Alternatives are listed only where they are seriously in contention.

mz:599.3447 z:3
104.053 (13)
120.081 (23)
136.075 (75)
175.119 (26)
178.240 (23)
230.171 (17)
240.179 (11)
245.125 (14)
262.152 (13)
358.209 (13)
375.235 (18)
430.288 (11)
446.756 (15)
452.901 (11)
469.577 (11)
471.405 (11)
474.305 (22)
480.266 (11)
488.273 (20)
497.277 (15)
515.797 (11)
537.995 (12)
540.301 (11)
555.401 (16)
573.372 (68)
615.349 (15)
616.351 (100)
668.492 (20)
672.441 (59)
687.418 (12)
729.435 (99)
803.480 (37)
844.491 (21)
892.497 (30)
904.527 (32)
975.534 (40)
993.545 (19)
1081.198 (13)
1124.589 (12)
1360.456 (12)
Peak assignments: y1 +R = 175.119; y2 +S = 262.152; y3 +L = 375.235; y4 +V = 474.305; y5 +V = 573.372; y6 +V = 672.441; y7 +M = 803.480; y8 +T = 904.527; b4 = 616.351; b5 +L = 729.435; b6 +Y = 892.497; b7 +T = 993.545; b8 +M = 1124.589; y2-NH3 = 245.125; y3-NH3 = 358.209; b7-H2O = 975.534; imm(M) = 104.053; imm(Y) = 136.075; cleaved tag = 230.171
Top candidate: [TMT6plex]-SAIDLYTMVVVLSR (confidence 98%)
Formula: C78[13C]4H139N18[15N]O23S
Monoisotopic mass: 1795.0116 Da
Share of listed intensity explained: 70%
Cleavages seen: 10 of 13
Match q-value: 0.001
From protein: Very long-chain specific acyl-CoA dehydrogenase, mitochondrial (ACADVL, A0ABI7XNW4)
Residues: 599-612
Protein's organism: Felis catus
Neutral mass: 1795.012 Da
Cleavage: one end was not made by the enzyme
Order not shown by the fragments: S1-D4

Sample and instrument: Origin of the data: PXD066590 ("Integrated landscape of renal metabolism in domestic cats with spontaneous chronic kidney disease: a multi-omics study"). The material is from Felis catus. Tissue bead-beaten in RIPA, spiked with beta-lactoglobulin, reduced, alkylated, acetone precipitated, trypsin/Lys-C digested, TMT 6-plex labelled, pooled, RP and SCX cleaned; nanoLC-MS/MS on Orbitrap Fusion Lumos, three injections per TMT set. Sample details: material: kidney medulla. Peptides were generated by digestion with trypsin. What were the spectra measured on? Orbitrap Fusion Lumos.